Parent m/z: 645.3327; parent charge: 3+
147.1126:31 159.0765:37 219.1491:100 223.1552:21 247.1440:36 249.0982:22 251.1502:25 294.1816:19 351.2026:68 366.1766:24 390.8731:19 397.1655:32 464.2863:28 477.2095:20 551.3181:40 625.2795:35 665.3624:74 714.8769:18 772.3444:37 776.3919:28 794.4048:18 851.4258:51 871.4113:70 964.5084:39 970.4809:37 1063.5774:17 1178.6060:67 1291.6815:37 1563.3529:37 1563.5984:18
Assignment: VFMQHIDVLE(+57.02)NSLGFK
Chance of being right: 65%
Alternative assignments: n/a
Precursor neutral mass: 1932.976 Da
Matched peaks: 147.11 y1, 219.15 a2, 223.16 int(HI-28), 247.14 b2, 251.15 int(HI), 294.18 y2, 351.20 y3, 366.18 int(HID), 397.17 int(MQH), 464.29 y4, 551.32 y5, 665.36 y6, 714.88 y12^2+, 851.43 y7, 871.41 b7, 964.51 y8, 970.48 b8, 1063.58 y9, 1178.61 y10, 1291.68 y11

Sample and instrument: Taxon: Rattus norvegicus. Digestion enzyme: trypsin.